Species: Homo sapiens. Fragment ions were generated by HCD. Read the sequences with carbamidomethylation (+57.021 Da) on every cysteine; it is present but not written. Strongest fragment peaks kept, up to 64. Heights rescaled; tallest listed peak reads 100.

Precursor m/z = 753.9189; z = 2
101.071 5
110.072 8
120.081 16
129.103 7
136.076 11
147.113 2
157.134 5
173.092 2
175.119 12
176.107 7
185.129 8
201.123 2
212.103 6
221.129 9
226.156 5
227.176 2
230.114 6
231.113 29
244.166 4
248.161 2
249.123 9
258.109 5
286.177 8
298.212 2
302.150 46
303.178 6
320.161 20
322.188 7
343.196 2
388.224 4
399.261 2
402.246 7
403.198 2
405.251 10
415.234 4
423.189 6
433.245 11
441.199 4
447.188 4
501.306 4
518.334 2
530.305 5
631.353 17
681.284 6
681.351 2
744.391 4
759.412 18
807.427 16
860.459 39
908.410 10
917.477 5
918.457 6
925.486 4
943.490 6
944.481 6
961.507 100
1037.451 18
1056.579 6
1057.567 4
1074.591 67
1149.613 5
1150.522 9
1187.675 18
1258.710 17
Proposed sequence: FTALLTTQTQVQR, probability 99%
Mods: none; Molecular formula: C66H111N19O21; Share of listed intensity explained: 75%; Cleavages seen: 11 of 12; Protein match: Cysteine-rich secretory protein 3 (CRISP3, P54108); Protein positions: 28-40; Organism: Homo sapiens; Neutral mass: 1505.823 Da; Order taken from the database: F1-T2
Annotation:
y8	961.507
y9	1074.591
b3-H2O	302.150
y7	860.459
b2-H2O	231.113
b3	320.161
y6	759.412
y10	1187.675
y11	1258.710
y5	631.353
imm F	120.081
y1	175.119
b4	433.245
a4	405.251
a2	221.129
b2	249.123
int AL	185.129
int TAL	286.177
y3	402.246
int TQ	230.114
int TQ-H2O	212.103
y2	303.178
y8-NH3	944.481
y9-H2O	1056.579
y8-H2O	943.490
y4	530.305
imm Q	101.071
int AL-CO	157.134
y9-NH3	1057.567
b4-H2O	415.234
int TA	173.092
int TALL	399.261
int LL	227.176
int ALL	298.212